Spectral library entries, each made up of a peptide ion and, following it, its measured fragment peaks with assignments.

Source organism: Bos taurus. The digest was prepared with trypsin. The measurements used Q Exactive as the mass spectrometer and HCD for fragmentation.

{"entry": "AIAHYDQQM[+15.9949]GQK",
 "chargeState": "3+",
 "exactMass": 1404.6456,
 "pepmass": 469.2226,
 "mz_array": [147.113, 157.134, 158.100, 167.082, 173.130, 175.119, 185.092, 185.129, 187.072, 187.107, 192.078, 195.076, 201.124, 203.103, 203.121, 209.104, 231.095, 231.120, 240.097, 245.077, 258.144, 259.075, 270.146, 288.203, 304.000, 332.195, 346.125, 372.167, 416.259, 456.247, 473.746, 474.254, 479.228, 487.194, 529.262, 531.270, 538.270, 575.755, 579.274, 579.780, 585.307, 588.790, 602.352, 602.760, 607.271, 611.272, 615.253, 629.316, 637.296, 638.327, 645.805, 646.312, 660.333, 671.318, 703.402, 718.316, 727.374, 799.398, 800.386, 831.459, 946.486, 996.409, 1013.444, 1075.532],
 "intensity_array": [243, 434, 372, 96, 61, 274, 74, 96, 65, 74, 90, 211, 68, 175, 999, 380, 151, 158, 75, 92, 72, 121, 78, 86, 120, 100, 93, 89, 97, 79, 242, 453, 79, 94, 70, 74, 127, 67, 74, 166, 111, 952, 89, 84, 61, 146, 66, 83, 76, 272, 61, 117, 250, 70, 193, 76, 66, 97, 61, 81, 269, 61, 106, 70],
 "label": ["y1", "a2", "", "", "", "", "", "b2", "", "", "", "", "", "", "", "", "", "", "", "", "y2-17", "", "", "", "", "y3", "", "", "", "", "", "", "y4", "", "", "", "b5-18", "y9^2", "y10-64^2", "", "", "", "", "y10-17^2", "", "y10^2", "", "", "", "", "", "", "", "b6", "", "y6-17", "", "", "", "", "", "y8-17", "y8", ""]}
Probability: 99%

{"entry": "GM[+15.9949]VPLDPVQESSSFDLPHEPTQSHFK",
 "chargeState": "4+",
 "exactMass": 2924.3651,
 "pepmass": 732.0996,
 "mz_array": [143.118, 147.113, 175.120, 188.039, 201.123, 205.064, 228.135, 237.135, 276.169, 303.962, 304.004, 304.133, 326.172, 472.243, 477.243, 480.225, 502.215, 537.245, 583.271, 601.283, 629.295, 636.318, 637.310, 656.634, 660.840, 690.397, 694.981, 714.372, 726.365, 749.402, 788.460, 789.462, 816.412, 825.411, 827.450, 828.469, 835.394, 842.409, 843.389, 844.429, 854.400, 862.486, 874.756, 904.422, 922.436, 961.535, 961.946, 962.462, 973.461, 984.454, 986.959, 987.460, 989.471, 996.452, 1011.469, 1042.479, 1050.986, 1051.475, 1053.487, 1102.553, 1147.617, 1149.562, 1207.586, 1249.619],
 "intensity_array": [248, 297, 190, 216, 178, 665, 177, 158, 153, 165, 303, 202, 318, 248, 309, 167, 268, 999, 162, 347, 236, 605, 157, 610, 167, 219, 167, 364, 343, 702, 176, 240, 540, 194, 304, 180, 208, 164, 164, 208, 164, 802, 243, 213, 225, 282, 185, 151, 151, 439, 178, 253, 288, 160, 201, 290, 234, 263, 154, 180, 295, 198, 293, 173],
 "label": ["", "y1", "", "", "", "b2", "", "", "", "", "", "b3", "int(PLD)", "", "int(LPHE)", "", "", "", "", "", "b6", "", "", "", "y11^2", "", "", "", "", "", "", "", "", "b8", "", "", "y14^2", "y22^3", "", "y7", "", "", "y23^3", "", "y16^2", "", "", "", "", "", "y17^2", "y17^2+i", "", "", "", "y18-17^2", "y18^2", "", "", "", "", "", "y10", ""]}
Probability: 99%

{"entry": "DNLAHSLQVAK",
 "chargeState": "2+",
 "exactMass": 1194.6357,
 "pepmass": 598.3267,
 "mz_array": [143.081, 147.113, 158.094, 169.133, 173.092, 175.119, 183.113, 183.149, 185.056, 186.087, 193.097, 197.128, 199.182, 201.124, 202.083, 213.032, 215.139, 218.150, 219.149, 229.118, 230.077, 235.145, 242.150, 247.143, 251.153, 270.106, 274.188, 303.989, 315.166, 333.189, 343.162, 356.185, 357.176, 382.201, 391.726, 398.719, 404.224, 427.250, 492.248, 510.779, 519.770, 530.333, 531.289, 551.259, 563.299, 580.270, 589.315, 589.809, 627.318, 627.812, 630.356, 645.389, 659.369, 715.344, 722.278, 782.457, 796.436, 853.503, 854.491, 879.438, 909.509, 929.450, 948.427, 1000.490],
 "intensity_array": [202, 999, 210, 364, 213, 768, 216, 374, 230, 318, 246, 285, 204, 316, 213, 424, 481, 362, 391, 215, 950, 325, 521, 213, 231, 309, 325, 634, 202, 222, 491, 200, 246, 200, 303, 530, 505, 201, 212, 211, 223, 202, 387, 222, 285, 426, 620, 563, 373, 221, 460, 465, 589, 210, 312, 639, 730, 608, 262, 460, 212, 267, 247, 391],
 "label": ["", "y1", "", "", "", "", "", "", "", "", "", "", "", "y2-17", "a2", "", "", "y2", "", "", "b2", "", "", "", "", "", "", "", "a3", "", "b3", "", "", "", "y7^2", "", "", "y8^2", "", "", "", "", "", "b5", "", "", "precursor-18^2", "precursor-17^2", "", "", "", "y6", "", "", "", "y7", "", "y8", "", "b8", "", "", "", ""]}
Probability: 99%

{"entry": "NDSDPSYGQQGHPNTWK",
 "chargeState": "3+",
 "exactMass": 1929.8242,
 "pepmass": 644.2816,
 "mz_array": [147.112, 157.061, 167.045, 167.081, 175.119, 184.072, 185.056, 185.092, 201.123, 202.082, 204.134, 212.066, 213.050, 213.086, 213.159, 230.077, 282.071, 282.107, 299.099, 300.082, 300.119, 303.966, 304.010, 317.108, 319.161, 333.191, 397.099, 414.126, 415.111, 417.246, 432.134, 432.244, 434.237, 441.269, 442.200, 500.572, 511.222, 517.247, 521.611, 521.786, 530.790, 576.779, 626.254, 628.321, 634.821, 646.334, 658.313, 669.341, 690.566, 701.834, 702.326, 725.419, 741.355, 741.851, 750.355, 773.312, 781.903, 807.866, 839.420, 851.383, 855.367, 967.469, 1046.562, 1152.543],
 "intensity_array": [71, 58, 46, 44, 133, 140, 109, 53, 50, 206, 85, 44, 84, 59, 57, 450, 62, 46, 47, 87, 38, 43, 82, 54, 90, 67, 76, 86, 39, 492, 76, 111, 37, 43, 80, 132, 46, 54, 49, 39, 50, 101, 70, 71, 56, 130, 141, 52, 58, 93, 91, 48, 73, 122, 999, 37, 115, 87, 138, 106, 143, 59, 53, 120],
 "label": ["y1", "", "", "int(PS-18)", "", "", "", "int(PS)", "", "a2", "", "b2-18", "b2-17", "int(DP)", "", "b2", "", "int(SDP-18)", "b3-18", "b3-17", "int(SDP)", "", "", "b3", "", "y2", "", "b4-18", "b4-17", "", "b4", "", "y3", "", "", "", "", "", "", "", "", "y10^2", "", "", "", "", "y11^2", "", "", "y12^2", "", "", "y13-18^2", "y13-17^2", "y13^2", "", "", "y14^2", "y7", "y15^2", "", "y8", "", "y10"]}
Probability: 99%